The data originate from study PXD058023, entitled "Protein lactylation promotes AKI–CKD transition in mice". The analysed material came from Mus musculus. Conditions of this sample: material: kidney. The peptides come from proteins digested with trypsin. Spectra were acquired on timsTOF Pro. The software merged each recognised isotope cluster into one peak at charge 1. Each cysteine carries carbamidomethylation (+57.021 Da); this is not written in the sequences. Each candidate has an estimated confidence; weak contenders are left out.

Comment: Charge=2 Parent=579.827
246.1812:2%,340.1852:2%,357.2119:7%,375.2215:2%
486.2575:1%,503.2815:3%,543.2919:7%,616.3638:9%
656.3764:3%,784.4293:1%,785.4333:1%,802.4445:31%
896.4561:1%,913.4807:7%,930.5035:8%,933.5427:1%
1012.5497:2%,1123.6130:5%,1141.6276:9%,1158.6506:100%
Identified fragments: 503.2815 -> y5+, 616.3638 -> y6+, 486.2575 -> b3+, 543.2919 -> b4+, 656.3764 -> b5+, 1012.5497 -> b9+, 1158.6506 -> parent+
Peptide matches:
* EK[+72.0211]RGLALDGK (prob. 35%)
* WQDIIKEVK (prob. 25%)